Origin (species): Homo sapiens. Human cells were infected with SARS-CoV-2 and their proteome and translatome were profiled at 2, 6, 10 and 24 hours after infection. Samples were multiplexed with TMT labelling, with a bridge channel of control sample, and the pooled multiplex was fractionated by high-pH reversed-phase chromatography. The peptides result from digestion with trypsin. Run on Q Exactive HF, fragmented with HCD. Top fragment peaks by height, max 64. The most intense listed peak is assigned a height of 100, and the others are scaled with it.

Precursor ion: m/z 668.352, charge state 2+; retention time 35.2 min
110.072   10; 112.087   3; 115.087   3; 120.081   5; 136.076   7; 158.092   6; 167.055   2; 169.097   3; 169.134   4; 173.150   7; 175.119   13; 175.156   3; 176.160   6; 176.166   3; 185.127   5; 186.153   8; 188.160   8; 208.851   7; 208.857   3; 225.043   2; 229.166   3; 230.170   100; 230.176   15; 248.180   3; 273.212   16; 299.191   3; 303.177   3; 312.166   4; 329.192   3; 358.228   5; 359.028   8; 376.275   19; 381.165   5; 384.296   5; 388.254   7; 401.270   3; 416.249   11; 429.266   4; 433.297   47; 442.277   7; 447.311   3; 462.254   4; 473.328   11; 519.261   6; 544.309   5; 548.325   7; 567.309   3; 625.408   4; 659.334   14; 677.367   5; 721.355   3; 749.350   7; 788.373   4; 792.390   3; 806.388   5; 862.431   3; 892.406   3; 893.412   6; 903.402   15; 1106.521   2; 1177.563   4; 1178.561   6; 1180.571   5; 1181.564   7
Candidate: [TMT6plex]-WQDEDGK[TMT6plex] [0.99]
Modifications: a TMT 6/10/11-plex tag on the N-terminus and a TMT 6/10/11-plex tag on K7
Elemental formula: C53[13C]8H92N12[15N]2O19
Intensity explained: 46%
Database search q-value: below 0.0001
Protein match: Large ribosomal subunit protein uL3 (RPL3, P39023)
Position in protein: 137-143
Protein's organism: Homo sapiens
Order not shown by the fragments: none
Annotated peaks: 376.275 y1; 433.297 y2; 548.325 y3; 677.367 y4; 792.390 y5; 416.249 b1; 544.309 b2; 659.334 b3; 788.373 b4; 903.402 b5; 388.254 a1; 230.170 cleaved tag